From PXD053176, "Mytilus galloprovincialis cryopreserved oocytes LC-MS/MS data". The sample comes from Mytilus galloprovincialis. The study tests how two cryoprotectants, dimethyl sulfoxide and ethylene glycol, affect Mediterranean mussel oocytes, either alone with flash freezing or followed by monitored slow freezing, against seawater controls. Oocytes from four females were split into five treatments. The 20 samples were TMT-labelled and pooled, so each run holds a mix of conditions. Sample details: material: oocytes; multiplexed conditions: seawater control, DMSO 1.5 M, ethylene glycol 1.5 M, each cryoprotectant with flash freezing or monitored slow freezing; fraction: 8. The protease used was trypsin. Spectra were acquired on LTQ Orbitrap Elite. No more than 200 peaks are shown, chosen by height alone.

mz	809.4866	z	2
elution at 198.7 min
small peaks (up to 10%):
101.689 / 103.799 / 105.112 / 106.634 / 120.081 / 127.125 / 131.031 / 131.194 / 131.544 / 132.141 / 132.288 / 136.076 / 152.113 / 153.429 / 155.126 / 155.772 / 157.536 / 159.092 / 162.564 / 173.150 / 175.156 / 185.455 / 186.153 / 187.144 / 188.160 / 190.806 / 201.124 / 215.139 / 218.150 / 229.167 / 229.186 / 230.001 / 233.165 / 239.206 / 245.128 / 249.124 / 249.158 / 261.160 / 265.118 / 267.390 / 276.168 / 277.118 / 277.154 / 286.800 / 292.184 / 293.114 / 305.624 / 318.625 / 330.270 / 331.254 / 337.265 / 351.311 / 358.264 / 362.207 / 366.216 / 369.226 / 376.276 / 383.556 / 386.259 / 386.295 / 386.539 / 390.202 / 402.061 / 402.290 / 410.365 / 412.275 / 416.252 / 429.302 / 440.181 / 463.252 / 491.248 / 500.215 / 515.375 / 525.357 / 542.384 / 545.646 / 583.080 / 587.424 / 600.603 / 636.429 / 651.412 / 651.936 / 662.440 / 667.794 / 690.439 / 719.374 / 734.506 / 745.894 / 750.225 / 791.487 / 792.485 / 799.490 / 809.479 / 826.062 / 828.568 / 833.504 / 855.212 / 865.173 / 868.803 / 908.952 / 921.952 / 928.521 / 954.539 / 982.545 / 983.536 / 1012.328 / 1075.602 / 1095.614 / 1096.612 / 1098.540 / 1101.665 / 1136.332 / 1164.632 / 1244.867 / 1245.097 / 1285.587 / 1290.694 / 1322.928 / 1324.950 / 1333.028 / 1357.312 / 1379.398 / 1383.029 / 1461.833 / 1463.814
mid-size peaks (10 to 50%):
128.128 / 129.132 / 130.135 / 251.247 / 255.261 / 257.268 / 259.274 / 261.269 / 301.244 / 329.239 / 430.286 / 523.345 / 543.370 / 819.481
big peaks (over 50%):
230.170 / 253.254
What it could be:
1. (tmt)-VTIFEYLFK(tmt) (prob. 99%)
Chemical formula: C75[13C]8H126N12[15N]2O18 | Cleavages seen: 8 of 8 | Measured neutral mass: 1616.959 Da
Fragment ions: F immonium = 120.081; reporter ion = 127.125; reporter ion = 128.128; reporter ion = 129.132; reporter ion = 130.135; Y immonium = 136.076; tag ion = 230.170; a1 = 301.244; b1 = 329.239; y1-H2O = 358.264; int. TIF = 362.207; y1 = 376.276; int. IFE = 390.202; a2 = 402.290; b2-H2O = 412.275; b2 = 430.286; int. FEY = 440.181; int. TIFE = 491.248; a3 = 515.375; y2 = 523.345; b3-H2O = 525.357; b3 = 543.370; y3 = 636.429; a4 = 662.440; b4 = 690.439; a5 = 791.487; a5 iso1 = 792.485; y4 = 799.490; b5 = 819.481; b6 = 982.545; y6 = 1075.602